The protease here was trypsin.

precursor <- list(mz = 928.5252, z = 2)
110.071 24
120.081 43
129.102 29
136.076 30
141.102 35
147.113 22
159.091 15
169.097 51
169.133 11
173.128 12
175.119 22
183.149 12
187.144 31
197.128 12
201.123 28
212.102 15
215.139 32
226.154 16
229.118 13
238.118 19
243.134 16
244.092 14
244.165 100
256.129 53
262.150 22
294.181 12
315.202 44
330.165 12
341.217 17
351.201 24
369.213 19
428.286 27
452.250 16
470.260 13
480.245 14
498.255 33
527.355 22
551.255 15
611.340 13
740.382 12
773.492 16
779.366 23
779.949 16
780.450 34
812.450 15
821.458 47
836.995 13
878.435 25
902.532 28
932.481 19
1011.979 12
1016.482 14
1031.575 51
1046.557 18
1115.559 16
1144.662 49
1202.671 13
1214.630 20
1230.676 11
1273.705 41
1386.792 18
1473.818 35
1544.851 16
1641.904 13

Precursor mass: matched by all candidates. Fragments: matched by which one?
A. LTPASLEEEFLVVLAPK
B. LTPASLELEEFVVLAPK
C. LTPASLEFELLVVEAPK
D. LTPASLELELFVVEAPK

(B)

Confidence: 0.99
Ion assignments: y2 244.165, internal PAS 256.129, internal PA 169.097, y9 1031.575, y10 1144.662, y15(2+) 821.458, y3 315.202, imm F 120.081, y11 1273.705, y13 1473.818, internal PA-28 141.102, internal PASLE 498.255, b2 215.139, a2 187.144, y1-18 129.102, internal SL 201.123, y8 902.532, y4 428.286, y1 147.113, y5 527.355, internal PAS-18 238.118, internal PASL 369.213, y12 1386.792, internal LE 243.134, y2-18 226.154, y7 773.492, y14 1544.851, b5-18 452.250, y15-18(2+) 812.450, b5 470.260, internal PASLEL 611.340, y15 1641.904, b2-18 197.128, internal SLE 330.165, b3-18 294.181, internal SL-28 173.128